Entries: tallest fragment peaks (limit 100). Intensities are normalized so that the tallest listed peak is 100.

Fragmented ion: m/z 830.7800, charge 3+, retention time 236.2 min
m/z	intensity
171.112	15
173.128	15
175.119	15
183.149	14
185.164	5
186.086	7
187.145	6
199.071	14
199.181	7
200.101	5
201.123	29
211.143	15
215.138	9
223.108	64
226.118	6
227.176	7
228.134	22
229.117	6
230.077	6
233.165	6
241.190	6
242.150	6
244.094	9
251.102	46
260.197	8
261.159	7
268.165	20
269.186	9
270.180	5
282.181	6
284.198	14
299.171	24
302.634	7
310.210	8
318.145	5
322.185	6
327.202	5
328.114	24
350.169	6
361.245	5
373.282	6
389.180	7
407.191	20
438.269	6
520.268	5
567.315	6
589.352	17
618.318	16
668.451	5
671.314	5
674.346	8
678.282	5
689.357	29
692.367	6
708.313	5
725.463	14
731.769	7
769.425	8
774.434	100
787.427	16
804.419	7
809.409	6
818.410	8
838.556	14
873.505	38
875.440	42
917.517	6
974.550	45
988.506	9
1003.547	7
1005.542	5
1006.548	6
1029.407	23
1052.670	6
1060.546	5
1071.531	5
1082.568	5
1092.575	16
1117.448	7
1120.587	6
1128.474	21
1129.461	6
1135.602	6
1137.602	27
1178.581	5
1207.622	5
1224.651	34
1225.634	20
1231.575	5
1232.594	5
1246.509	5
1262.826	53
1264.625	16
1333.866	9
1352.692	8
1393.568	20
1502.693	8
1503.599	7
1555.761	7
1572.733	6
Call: SYVGIATLIANYSYTVGQSELIK
P(correct): 99%
Alternative assignments: none
Monoisotopic mass: 2489.3054 Da
Backbone bonds with an ion: 13 of 22
From protein: E3 ubiquitin-protein ligase HUWE1 (HUWE1, Q7Z6Z7)
Order not fixed by the main ion series: S1-Y2, A6-T7, L8-Y12, G17-Q18, S19-E20, I22-K23
Peak annotations: y7 = 774.43; a2 = 223.11; b2 = 251.10; y9 = 974.55; y8 = 873.51; y11 = 1224.65; y10 = 1137.60; IAN internal = 299.17; b4 = 407.19; y5 = 589.35; b8-H2O = 787.43; y2 = 260.20; b7-H2O = 674.35; b4-H2O = 389.18; y14-NH3 = 1555.76; GIA internal = 242.15; b3 = 350.17; b7 = 692.37; y3 = 373.28; y3(2+) = 187.15; y10-NH3 = 1120.59; VGI internal = 270.18; b5 = 520.27; y11-NH3 = 1207.62

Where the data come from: This sample is of Homo sapiens origin. Conditions of this sample: strain: OVISE; material: cultured cells; genotype: ARID1A mutant with tet-inducible wild-type ARID1A; treatment: doxycycline (ARID1A induction); dose: 1 µg/ml; time: 96 h; medium: RPMI 1640 with 10% fetal calf serum. The digest was prepared with trypsin. Which fragmentation method? HCD.